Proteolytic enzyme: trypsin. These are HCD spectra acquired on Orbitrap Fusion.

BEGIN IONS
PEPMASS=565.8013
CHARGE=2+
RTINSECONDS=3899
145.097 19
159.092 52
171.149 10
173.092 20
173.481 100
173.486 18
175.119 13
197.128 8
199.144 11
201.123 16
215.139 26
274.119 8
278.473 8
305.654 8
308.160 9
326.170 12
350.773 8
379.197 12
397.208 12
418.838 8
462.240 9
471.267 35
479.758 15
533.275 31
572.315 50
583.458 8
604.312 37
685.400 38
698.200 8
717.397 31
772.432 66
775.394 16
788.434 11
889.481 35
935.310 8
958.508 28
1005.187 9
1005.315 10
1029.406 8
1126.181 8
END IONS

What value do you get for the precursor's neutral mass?
By the relation M = (m/z − 1.00728) × 2, M is 1129.588 Da.

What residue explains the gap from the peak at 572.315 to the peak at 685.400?
It works out to 113.085, which fits leucine or isoleucine (L/I) (residue mass 113.084).

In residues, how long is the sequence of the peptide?
The peptide is 10 residues long.

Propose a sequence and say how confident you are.
TAWSLTPAQR
ID confidence: 99%

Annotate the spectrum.
772.432  y7
159.092  W immonium
572.315  y5
685.400  y6
471.267  y4
958.508  y8
215.139  int(LT)
173.092  b2
145.097  a2
201.123  int(SL)
479.758  y8^2
175.119  y1
274.119  int(WS)
197.128  int(LT-H2O)
Further peaks fit a co-eluting peptide: EITALAPSAMK [z=2] - y5 533.275, y6 604.312, y7 717.397, y8 788.434, y9 889.481